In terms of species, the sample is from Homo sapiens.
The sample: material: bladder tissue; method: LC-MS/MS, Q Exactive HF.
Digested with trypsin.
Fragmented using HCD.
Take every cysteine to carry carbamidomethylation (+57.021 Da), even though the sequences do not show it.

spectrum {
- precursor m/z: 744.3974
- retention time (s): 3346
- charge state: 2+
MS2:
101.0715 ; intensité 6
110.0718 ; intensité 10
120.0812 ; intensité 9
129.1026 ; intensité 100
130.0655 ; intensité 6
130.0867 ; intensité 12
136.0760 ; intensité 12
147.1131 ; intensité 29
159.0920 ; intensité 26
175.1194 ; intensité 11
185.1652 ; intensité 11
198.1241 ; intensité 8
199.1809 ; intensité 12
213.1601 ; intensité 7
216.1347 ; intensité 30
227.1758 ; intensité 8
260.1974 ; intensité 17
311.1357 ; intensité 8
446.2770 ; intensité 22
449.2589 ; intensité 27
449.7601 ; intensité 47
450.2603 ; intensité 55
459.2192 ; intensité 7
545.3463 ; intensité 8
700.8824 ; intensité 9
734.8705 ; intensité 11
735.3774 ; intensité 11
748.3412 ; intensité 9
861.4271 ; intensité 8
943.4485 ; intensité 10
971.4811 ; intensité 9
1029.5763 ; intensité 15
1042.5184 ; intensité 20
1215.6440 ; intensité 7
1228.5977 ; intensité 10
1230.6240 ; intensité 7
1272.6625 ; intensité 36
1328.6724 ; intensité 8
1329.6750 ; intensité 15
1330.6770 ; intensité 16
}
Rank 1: SKGGEGGELQVWIK [near certain, 99%]
Chemical formula: C66H106N18O21 | Explained intensity: 61% | Taxon: Homo sapiens
Peaks accounted for: 129.1026 (y1-18); 449.7601 (y7-17^2); 1272.6625 (y12); 216.1347 (b2); 147.1131 (y1); 159.0920 (W immonium); 446.2770 (y3); 1042.5184 (b11); 260.1974 (y2); 1029.5763 (y9); 130.0867 (y1-17); 943.4485 (b10); 1228.5977 (b12); 700.8824 (y13^2); 198.1241 (b2-18); 545.3463 (y4); 459.2192 (b5); 1215.6440 (y11); 101.0715 (Q immonium)